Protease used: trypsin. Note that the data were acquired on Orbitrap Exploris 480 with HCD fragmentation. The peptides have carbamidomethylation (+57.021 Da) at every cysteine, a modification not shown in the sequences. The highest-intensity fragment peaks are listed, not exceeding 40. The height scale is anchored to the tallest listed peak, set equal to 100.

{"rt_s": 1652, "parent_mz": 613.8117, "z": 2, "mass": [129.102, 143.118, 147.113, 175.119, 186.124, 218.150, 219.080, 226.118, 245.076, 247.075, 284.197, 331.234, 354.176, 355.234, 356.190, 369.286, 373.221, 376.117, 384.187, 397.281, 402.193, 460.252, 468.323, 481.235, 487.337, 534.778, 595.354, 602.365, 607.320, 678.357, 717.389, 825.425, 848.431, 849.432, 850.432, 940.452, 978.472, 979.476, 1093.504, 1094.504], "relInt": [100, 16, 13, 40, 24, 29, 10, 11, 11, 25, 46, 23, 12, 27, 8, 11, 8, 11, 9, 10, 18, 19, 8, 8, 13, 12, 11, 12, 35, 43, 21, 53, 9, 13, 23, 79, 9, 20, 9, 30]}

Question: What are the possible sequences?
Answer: TGKDFAFSPTR - confident, 99%

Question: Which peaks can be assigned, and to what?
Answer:
175.119 → y1
356.190 → y3-NH3
373.221 → y3
384.187 → b7^2
460.252 → y4
534.778 → y9^2
607.320 → y5
678.357 → y6
825.425 → y7
940.452 → y8
Probable second peptide in the scan: MDEMDDALKR (2+, m/z 612.27): b2 247.075, b3 376.117, y4 487.337, y5 602.365, y6 717.389, y7 848.431